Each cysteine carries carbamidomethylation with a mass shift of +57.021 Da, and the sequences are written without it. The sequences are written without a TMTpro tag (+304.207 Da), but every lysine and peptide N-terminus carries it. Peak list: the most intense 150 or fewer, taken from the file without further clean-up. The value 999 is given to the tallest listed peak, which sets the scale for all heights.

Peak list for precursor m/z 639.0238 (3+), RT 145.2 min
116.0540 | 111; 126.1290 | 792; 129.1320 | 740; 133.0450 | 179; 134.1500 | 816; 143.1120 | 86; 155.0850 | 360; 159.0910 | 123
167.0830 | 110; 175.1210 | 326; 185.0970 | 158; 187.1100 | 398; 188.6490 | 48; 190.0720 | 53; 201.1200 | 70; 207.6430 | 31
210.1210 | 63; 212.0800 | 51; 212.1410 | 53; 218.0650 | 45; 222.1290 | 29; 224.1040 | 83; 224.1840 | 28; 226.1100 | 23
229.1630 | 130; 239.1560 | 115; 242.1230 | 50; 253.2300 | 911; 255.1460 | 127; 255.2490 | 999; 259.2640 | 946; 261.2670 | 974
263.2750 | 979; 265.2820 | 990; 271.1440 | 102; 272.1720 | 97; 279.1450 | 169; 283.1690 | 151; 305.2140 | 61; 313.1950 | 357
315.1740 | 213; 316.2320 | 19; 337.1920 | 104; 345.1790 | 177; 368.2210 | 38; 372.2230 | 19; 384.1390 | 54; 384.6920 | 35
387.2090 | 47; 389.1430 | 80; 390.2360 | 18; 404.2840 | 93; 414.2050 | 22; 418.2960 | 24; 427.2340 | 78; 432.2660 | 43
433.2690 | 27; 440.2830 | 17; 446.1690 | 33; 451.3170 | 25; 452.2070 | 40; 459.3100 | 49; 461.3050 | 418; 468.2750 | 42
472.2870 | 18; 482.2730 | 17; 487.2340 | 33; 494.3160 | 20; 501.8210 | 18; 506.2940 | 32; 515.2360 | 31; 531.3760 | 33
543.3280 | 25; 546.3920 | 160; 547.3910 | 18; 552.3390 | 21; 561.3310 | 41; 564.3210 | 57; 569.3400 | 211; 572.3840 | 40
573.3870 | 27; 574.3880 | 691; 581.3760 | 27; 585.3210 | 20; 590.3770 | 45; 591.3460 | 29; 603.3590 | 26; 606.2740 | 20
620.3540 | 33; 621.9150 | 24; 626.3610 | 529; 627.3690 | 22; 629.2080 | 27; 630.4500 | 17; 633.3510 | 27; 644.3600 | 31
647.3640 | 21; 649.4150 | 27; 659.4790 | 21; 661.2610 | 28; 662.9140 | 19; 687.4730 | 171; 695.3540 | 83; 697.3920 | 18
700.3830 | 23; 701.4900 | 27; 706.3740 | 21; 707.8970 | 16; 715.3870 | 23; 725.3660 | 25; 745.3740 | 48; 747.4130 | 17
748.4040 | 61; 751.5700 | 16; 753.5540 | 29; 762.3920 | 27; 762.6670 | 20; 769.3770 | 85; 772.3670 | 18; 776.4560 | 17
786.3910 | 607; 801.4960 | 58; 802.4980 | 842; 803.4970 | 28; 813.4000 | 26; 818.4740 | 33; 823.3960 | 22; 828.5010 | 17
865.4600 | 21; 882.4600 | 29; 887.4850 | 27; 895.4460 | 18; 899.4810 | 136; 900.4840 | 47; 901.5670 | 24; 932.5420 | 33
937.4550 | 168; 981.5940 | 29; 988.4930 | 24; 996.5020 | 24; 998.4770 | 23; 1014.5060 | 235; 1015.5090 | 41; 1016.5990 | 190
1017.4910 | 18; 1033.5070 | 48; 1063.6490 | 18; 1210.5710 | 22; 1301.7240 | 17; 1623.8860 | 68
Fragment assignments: 175.1210 (y1); 272.1720 (y2); 472.2870 (y4); 569.3400 (y5); 626.3610 (y6); 786.3910 (y7); 899.4810 (y8); 1014.5060 (y9); 404.2840 (b1); 461.3050 (b2); 574.3880 (b3); 687.4730 (b4); 802.4980 (b5); 901.5670 (b6); 1016.5990 (b7); 255.1460 (y2-NH3); 769.3770 (y7-NH3); 384.6920 (y7-H2O++); 882.4600 (y8-NH3); 996.5020 (y9-H2O); 546.3920 (a3); 659.4790 (a4); 633.3510 (precursor-NH3+++); 446.1690 (DLCG internal); 305.2140 (cleaved tag); 126.1290 (reporter); 129.1320 (reporter); 134.1500 (reporter); 547.3910 (a3 13C); 627.3690 (y6 13C); 803.4970 (b5 13C); 900.4840 (y8 13C); 1015.5090 (y9 13C)
Likeliest peptide: VGILDVDLCGPSIPR
Certainty: 0.99
Other contenders: n/a
Modified residues: only the fixed ones; Chemical formula: C78[13C]7H144N20[15N]2O25S; Monoisotopic mass: 1914.0569 Da; Bond coverage: 13 of 14; From protein: Cytosolic Fe-S cluster assembly factor NUBP2 (NUBP2, A0A8C2N5J4); Protein positions: 50-64; Taxon: Cricetulus griseus; Stretches of unproven order: S12-I13

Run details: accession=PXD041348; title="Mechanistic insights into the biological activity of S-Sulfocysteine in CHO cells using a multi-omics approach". The material is from Cricetulus griseus. Proteolytic enzyme: trypsin. Spectra were acquired on timsTOF Pro.